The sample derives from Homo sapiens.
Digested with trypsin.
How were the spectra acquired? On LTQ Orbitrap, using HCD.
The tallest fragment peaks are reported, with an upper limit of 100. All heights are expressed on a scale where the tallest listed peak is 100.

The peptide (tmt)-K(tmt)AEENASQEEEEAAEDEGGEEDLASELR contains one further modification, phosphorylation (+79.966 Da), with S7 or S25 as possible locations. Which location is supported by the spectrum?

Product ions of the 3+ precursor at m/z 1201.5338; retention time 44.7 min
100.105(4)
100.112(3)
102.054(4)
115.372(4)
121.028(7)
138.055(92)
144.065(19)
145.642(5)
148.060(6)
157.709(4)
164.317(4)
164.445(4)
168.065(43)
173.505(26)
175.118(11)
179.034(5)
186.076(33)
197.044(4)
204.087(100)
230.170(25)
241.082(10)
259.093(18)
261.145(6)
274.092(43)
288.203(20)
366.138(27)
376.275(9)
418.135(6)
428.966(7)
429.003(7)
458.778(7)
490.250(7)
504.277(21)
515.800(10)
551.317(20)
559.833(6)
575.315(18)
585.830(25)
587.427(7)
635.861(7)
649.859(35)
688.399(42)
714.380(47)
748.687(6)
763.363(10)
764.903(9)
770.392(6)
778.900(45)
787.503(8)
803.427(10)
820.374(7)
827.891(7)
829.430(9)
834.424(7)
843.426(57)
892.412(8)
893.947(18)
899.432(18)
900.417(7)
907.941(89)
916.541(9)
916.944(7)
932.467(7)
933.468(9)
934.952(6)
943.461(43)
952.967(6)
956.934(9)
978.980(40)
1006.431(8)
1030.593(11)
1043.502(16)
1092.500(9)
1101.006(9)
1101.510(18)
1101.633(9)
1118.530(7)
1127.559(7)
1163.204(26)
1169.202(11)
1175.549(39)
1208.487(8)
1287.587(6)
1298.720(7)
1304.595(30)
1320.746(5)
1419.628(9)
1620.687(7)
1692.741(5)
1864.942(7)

The modification is assigned to S7: (tmt)-K(tmt)AEENAS(ph)QEEEEAAEDEGGEEDLASELR. y6+ at 688.399, y11+ at 1175.549 and y12+ at 1304.595 can be matched with the modification on S7, but not with it on S25.

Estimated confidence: confident, 99%
Peaks accounted for:
102.054: imm E
175.118: y1+
230.170: intact tag
241.082: internal EE-H2O
259.093: internal EE
288.203: y2+
458.778: b4++
504.277: y4+
515.800: b5++
551.317: b6++
575.315: y5+
585.830: b7-H3PO4++
587.427: b1+
649.859: b8-H3PO4++
688.399: y6+
714.380: b9-H3PO4++
763.363: b9++
778.900: b10-H3PO4++
787.503: b3+
803.427: y7+
827.891: b10++
843.426: b11-H3PO4++
892.412: b11++
907.941: b12-H3PO4++
916.541: b4+
932.467: y8+
943.461: b13-H3PO4++
956.934: b12++
978.980: b14-H3PO4++
1030.593: b5+
1043.502: y9-H2O+
1092.500: b15++
1101.006: b16-H3PO4++
1101.510: y10-NH3+
1101.633: b6+
1118.530: y10+
1175.549: y11+
1298.720: b8-H3PO4+
1304.595: y12+
1419.628: y13+